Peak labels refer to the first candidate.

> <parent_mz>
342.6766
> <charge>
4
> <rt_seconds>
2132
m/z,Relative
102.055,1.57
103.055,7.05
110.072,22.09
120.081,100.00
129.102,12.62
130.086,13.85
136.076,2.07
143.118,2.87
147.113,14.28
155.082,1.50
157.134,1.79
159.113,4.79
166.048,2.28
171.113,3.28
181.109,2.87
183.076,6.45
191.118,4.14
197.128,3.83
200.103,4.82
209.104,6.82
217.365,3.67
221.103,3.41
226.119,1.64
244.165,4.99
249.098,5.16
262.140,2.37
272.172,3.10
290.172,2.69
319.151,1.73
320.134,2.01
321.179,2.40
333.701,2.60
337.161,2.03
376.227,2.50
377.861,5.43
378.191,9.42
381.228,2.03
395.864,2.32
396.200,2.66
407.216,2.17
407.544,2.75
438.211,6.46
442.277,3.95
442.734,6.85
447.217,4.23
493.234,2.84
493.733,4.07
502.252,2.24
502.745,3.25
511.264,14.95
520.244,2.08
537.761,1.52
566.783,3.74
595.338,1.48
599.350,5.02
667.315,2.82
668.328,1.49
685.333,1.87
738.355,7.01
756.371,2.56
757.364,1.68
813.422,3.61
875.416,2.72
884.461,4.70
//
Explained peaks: 120.081 (imm(F)), 110.072 (imm(H)), 511.264 (y8(2+)), 147.113 (y1), 130.086 (y1-NH3), 129.102 (y1-H2O), 442.734 (y7(2+)), 209.104 (HA internal), 200.103 (AQ internal), 884.461 (y7), 191.118 (a2), 566.783 (y9-NH3(2+)), 813.422 (y6), 181.109 (HA-CO internal), 407.544 (y10(3+)), 262.140 (y2), 407.216 (y6(2+)), 337.161 (AQH internal)
Sequence: FAQHAFRTFDK
Reliability: 0.99
Elemental formula: C64H90N18O16
Monoisotopic mass: 1366.6782 Da
Intensity explained: 60%
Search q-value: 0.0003
Measured neutral mass: 1366.677 Da
Order not fixed by the main ion series: A2-Q3, F6-F9

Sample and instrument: The biological source of the sample is Mus musculus. Conditions of this sample: strain: C57BL/10J; extract: SDS lysate, MED FASP LysC and trypsin digest. Protease: trypsin. Measured on Q Exactive HF (HCD).